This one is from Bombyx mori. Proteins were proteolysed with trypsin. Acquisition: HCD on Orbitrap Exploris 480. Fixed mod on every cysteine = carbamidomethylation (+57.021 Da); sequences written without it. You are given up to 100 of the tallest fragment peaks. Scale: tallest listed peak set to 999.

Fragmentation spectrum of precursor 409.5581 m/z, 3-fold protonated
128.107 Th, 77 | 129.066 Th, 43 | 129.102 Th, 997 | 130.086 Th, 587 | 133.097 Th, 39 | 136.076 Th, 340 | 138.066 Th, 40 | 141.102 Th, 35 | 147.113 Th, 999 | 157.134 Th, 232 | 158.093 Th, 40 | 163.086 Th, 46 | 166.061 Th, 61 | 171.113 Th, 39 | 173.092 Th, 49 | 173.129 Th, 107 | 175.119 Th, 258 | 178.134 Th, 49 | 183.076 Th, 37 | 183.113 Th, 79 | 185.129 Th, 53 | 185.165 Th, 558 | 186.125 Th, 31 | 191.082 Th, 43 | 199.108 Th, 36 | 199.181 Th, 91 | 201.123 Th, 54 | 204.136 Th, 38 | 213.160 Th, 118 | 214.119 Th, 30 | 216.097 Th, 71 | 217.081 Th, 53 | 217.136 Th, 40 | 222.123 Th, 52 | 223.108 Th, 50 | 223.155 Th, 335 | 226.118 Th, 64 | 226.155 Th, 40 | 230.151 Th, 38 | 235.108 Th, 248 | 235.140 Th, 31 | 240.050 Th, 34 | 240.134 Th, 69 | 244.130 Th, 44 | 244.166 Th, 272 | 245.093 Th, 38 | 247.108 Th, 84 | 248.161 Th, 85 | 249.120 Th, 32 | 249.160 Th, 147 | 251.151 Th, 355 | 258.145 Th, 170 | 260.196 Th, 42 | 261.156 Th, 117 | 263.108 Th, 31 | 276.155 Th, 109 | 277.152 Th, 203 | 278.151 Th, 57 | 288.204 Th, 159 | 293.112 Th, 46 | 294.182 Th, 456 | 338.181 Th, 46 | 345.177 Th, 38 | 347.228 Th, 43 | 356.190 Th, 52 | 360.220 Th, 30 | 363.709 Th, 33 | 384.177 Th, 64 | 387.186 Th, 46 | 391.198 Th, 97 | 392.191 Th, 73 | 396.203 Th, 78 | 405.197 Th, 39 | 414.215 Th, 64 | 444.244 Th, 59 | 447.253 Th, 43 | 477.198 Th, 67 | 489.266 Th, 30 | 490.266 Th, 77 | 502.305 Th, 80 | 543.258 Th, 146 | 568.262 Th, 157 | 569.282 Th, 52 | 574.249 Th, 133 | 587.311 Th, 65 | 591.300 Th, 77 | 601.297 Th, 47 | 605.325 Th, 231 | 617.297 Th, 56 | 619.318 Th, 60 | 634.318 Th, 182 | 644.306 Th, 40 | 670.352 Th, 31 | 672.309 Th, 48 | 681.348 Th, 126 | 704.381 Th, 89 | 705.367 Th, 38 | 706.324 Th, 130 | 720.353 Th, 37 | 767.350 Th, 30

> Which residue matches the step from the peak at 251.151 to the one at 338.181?
The residue mass of serine (S) is 87.032, which matches the gap of 87.030.

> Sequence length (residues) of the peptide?
Peptide length = 10 residues.

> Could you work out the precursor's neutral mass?
In daltons, 1225.652, from (m/z − 1.00728) × 3.

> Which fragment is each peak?
147.113 -> y1 +K, 248.161 -> y2 +T, 347.228 -> y3 +V, 363.709 -> y6 2+ +HEL, 251.151 -> b2 +LH, 338.181 -> b3 +S, 767.350 -> b6 +YHE, 384.177 -> b6 2+, 129.102 -> y1-H2O, 130.086 -> y1-NH3, 230.151 -> y2-H2O, 223.155 -> a2, 543.258 -> internal-YHEL, 136.076 -> Y immonium

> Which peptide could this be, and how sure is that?
1. LHSYHELVTK (prob. 0.90)